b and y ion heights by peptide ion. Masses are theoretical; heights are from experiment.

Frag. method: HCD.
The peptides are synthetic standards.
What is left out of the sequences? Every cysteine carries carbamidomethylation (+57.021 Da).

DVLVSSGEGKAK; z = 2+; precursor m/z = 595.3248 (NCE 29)
147.113	3	y1
215.103	50	b2
218.150	4	y2
328.187	72	b3
346.245	1	y3
382.201	4	y8++
403.266	5	y4
427.255	15	b4
431.735	11	y9++
488.277	45	y10++
514.287	4	b5
532.309	2	y5
537.811	4	y11++
589.330	12	y6
676.362	18	y7
763.394	100	y8
862.463	51	y9
975.547	20	y10
1043.537	2	b11

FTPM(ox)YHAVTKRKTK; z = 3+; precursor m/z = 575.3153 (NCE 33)
147.113	3	y1
248.160	1	y2
249.123	20	b2
376.255	1	y3
466.306	2	y8++
532.357	2	y4
534.835	5	y9++
616.367	16	y10++
660.452	2	y5
689.885	11	y11++
738.411	100	y12++
761.499	8	y6
788.935	4	y13++
860.568	4	y7
931.605	6	y8
1068.664	3	y9
1231.727	3	y10

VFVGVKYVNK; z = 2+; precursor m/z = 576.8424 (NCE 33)
147.113	20	y1
247.144	100	b2
261.156	21	y2
326.195	2	y5++
346.213	5	b3
360.224	12	y3
375.729	2	y6++
403.234	13	b4
404.240	17	y7++
453.774	39	y8++
502.302	4	b5
523.287	28	y4
527.308	32	y9++
630.397	1	b6
651.382	26	y5
750.451	8	y6
793.461	11	b7
807.472	71	y7
892.529	5	b8
906.541	52	y8
1006.572	2	b9
1053.609	9	y9

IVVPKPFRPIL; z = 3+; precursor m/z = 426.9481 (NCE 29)
132.102	2	y1
213.160	27	b2
312.228	1	b3
342.239	2	y3
371.734	12	y6++
435.782	19	y7++
484.308	60	y8++
498.340	1	y4
533.842	45	y9++
583.376	15	y10++
645.408	4	y5
742.461	100	y6
870.556	9	y7
967.609	15	y8

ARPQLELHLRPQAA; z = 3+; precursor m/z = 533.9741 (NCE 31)
161.092	8	y2
228.146	17	b2
348.195	17	b6++
386.203	17	y4
396.727	75	y7++
453.269	58	y8++
473.267	42	b8++
529.809	8	b9++
542.305	33	y5
566.341	25	b5
607.859	25	b10++
655.389	100	y6
656.386	42	b11++
686.888	33	y12++
695.383	83	b6
720.415	42	b12++
755.934	8	b13++
792.448	50	y7
808.468	67	b7
905.532	17	y8

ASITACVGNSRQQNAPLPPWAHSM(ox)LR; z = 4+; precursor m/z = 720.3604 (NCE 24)
373.208	25	b4
555.779	100	y9++
660.848	33	y11++
687.333	8	b13++
696.366	8	y12++
703.344	17	b7
726.032	58	y19+++
759.055	17	y20+++
779.873	8	b15++
812.399	50	y21+++
836.078	33	y22+++
869.760	50	y23+++
1110.551	17	y9

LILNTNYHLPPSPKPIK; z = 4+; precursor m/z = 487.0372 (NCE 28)
147.113	12	y1
227.175	54	b2
291.702	7	y5++
326.211	1	y9+++
340.259	1	b3
357.250	19	y3
383.745	2	y7++
432.271	100	y8++
485.345	2	y4
488.813	4	y9++
497.949	8	y13+++
530.300	10	b14+++
535.963	14	y14+++
541.803	2	b9++
557.343	4	y10++
562.651	7	b15+++
573.658	35	y15+++
582.397	15	y5
638.874	6	y11++
669.429	7	y6
695.896	11	y12++
730.898	2	b13++
746.420	66	y13++
766.482	31	y7
794.946	26	b14++
803.441	77	y14++
859.983	11	y15++
863.535	87	y8
969.515	2	b8
976.619	8	y9
1113.678	2	y10

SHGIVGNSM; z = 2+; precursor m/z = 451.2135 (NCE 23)
150.058	93	y1
225.098	23	b2
237.090	84	y2
282.120	8	b3
333.172	4	b7++
376.688	43	b8++
395.204	49	b4
408.155	6	y4
494.272	68	b5
507.223	10	y5
551.294	21	b6
620.307	9	y6
665.337	93	b7
752.369	100	b8

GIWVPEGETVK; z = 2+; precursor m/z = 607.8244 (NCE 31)
147.113	1	y1
171.113	4	b2
347.229	4	y3
357.192	33	b3
380.198	14	y7++
456.261	4	b4
533.293	6	y5
662.336	3	y6
759.388	100	y7
858.457	13	y8
1044.536	7	y9

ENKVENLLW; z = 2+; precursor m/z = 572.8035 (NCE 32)
205.097	100	y1
318.181	21	y2
372.188	5	b3
471.256	8	b4
714.342	19	b6
827.426	20	b7
940.510	16	b8

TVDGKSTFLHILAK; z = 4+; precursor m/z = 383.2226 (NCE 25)
147.113	16	y1
201.123	16	b2
218.150	11	y2
291.192	15	y5++
316.150	2	b3
331.234	14	y3
347.734	4	y6++
386.573	4	y10+++
405.580	34	y11+++
421.268	5	y7++
438.247	11	b12+++
443.922	100	y12+++
444.318	19	y4
471.792	5	y8++
476.945	32	y13+++
501.267	2	b5
515.308	22	y9++
543.783	2	b10++
579.356	4	y10++
581.377	20	y5
607.866	8	y11++
656.867	1	b12++
665.380	11	y12++
694.461	8	y6
841.529	5	y7
942.577	2	y8
1029.609	3	y9